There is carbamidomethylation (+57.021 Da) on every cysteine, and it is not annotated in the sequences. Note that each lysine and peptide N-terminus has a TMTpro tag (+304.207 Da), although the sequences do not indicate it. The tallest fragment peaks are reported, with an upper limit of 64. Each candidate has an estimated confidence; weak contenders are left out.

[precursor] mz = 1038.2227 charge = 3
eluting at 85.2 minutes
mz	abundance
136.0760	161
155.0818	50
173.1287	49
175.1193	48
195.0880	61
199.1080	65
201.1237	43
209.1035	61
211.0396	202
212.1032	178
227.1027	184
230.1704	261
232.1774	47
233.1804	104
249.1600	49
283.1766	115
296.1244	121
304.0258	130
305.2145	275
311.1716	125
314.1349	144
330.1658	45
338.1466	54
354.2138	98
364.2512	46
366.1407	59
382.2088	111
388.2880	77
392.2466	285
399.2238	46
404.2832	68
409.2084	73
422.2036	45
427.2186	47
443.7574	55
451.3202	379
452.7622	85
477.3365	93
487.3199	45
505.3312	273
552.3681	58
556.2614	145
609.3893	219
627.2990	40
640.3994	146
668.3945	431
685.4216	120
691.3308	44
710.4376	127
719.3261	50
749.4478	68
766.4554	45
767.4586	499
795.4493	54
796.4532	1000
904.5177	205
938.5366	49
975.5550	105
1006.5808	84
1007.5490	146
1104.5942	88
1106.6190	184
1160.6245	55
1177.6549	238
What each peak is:
mz,ion
451.3202,y1
552.3681,y2
609.3893,y3
710.4376,y4
767.4586,y5
904.5177,y6
452.7622,y6^2
975.5550,y7
1104.5942,y8
392.2466,b1
505.3312,b2
668.3945,b3
796.4532,b4
1007.5490,b7
1106.6190,b8
1177.6549,b9
749.4478,y5-18
443.7574,y6-18^2
487.3199,b2-18
1160.6245,b9-17
364.2512,a1
477.3365,a2
640.3994,a3
155.0818,PG internal
173.1287,SL-28 internal
195.0880,HG internal
199.1080,PE-28 internal
201.1237,SL internal
209.1035,AH internal
212.1032,PGG internal
227.1027,PE internal
296.1244,PES-18 internal
311.1716,PGGV internal
314.1349,PES internal
330.1658,ESL internal
338.1466,EAH internal
382.2088,PGGVA internal
427.2186,PESL internal
556.2614,PESLE internal
719.3261,PESLEY internal
136.0760,Imm-Y
305.2145,tag ion
What it could be:
* SLYQPGGVAPESLEYIEAHGTGTK: 99%
Modifications: only the fixed ones | Formula: C127[13C]14H220N30[15N]4O44 | Calculated mass: 3111.6374 Da | Share of listed intensity explained: 79% | Backbone bonds with an ion: 15 of 23 | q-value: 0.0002 | From protein: Fatty acid synthase (Fasn, P12785) | Protein positions: 275-298 | Taxon: Rattus norvegicus | Stretches of unproven order: P5-G7, P10-I16

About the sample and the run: Sample source (organism): Rattus norvegicus. Sample details: strain: Wistar (RjHan:WI), male; material: liver; fraction: 1. The peptides result from digestion with trypsin. Spectra from Q Exactive HF, fragmentation method HCD.